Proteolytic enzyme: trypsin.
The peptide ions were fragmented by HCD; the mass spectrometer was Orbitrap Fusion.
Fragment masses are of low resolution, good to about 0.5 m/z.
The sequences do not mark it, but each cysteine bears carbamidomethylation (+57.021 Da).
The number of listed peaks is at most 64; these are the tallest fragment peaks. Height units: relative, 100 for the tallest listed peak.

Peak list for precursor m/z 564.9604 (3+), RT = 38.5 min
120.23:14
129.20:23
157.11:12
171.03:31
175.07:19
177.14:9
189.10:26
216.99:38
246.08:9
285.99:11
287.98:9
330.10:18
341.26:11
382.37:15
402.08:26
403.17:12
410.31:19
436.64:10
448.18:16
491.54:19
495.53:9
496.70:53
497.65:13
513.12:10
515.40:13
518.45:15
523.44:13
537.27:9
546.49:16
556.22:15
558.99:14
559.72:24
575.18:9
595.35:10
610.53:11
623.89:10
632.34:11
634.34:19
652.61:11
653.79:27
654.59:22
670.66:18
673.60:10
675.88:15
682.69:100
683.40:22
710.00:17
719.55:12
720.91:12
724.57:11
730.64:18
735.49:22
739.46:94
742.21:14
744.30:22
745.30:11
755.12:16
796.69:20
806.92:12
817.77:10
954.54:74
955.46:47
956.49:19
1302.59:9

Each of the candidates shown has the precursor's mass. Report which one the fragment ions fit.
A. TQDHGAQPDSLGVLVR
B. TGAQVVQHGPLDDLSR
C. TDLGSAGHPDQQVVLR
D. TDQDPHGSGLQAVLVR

The answer is C. b and y ion matches: 6 for A, 5 for B, 13 for C and 6 for D.

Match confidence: high
Marked peaks: {"157.11": "y1-H2O", "175.07": "y1", "189.10": "a2", "216.99": "b2", "330.10": "b3", "537.27": "y9-H2O^2", "546.49": "y9^2", "558.99": "p-H2O^3", "595.35": "b12-H2O^2", "610.53": "y11^2", "653.79": "b13^2 or y12^2", "682.69": "y13^2", "796.69": "y15^2", "954.54": "y8", "955.46": "y8+i"}